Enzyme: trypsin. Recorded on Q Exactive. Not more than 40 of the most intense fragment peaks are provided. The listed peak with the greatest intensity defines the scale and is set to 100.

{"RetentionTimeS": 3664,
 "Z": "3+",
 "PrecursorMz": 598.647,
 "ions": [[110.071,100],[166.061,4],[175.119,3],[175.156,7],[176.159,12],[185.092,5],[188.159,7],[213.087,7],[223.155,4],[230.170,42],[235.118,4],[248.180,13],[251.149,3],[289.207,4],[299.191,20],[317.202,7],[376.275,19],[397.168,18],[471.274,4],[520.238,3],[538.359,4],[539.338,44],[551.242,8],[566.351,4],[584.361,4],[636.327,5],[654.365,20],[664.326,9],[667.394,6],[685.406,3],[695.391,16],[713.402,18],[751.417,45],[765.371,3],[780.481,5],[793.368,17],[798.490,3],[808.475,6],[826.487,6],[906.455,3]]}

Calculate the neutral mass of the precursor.
Computed: 1792.919 Da. Method: (m/z − 1.00728) × 3.

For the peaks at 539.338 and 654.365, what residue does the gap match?
Taking the difference yields 115.027, in agreement with aspartate (D), residue mass 115.027.

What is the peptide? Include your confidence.
* [TMT6plex]-S[Phospho]PGLELHPDYK[TMT6plex]: 0.99

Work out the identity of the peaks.
110.071: immonium H
185.092: int PD-CO
213.087: int PD
223.155: int LH-CO
230.170: cleaved tag
235.118: int HP
251.149: int LH
376.275: y1
397.168: b1
539.338: y2
551.242: b3
566.351: b4-H3PO4
636.327: a4
654.365: y3
664.326: b4
695.391: b5-H3PO4
751.417: y4
765.371: a5
793.368: b5
808.475: b6-H3PO4
906.455: b6

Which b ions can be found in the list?
b1, b3, b4, b5 and b6.

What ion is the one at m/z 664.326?
Assignment for m/z 664.326: b4, i.e. the first 4 residues (SPGL), charge 1+.

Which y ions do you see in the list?
y1, y2, y3 and y4.

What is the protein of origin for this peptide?
Deoxynucleoside triphosphate triphosphohydrolase SAMHD1 (SAMHD1, Q9Y3Z3), residues 33 to 43.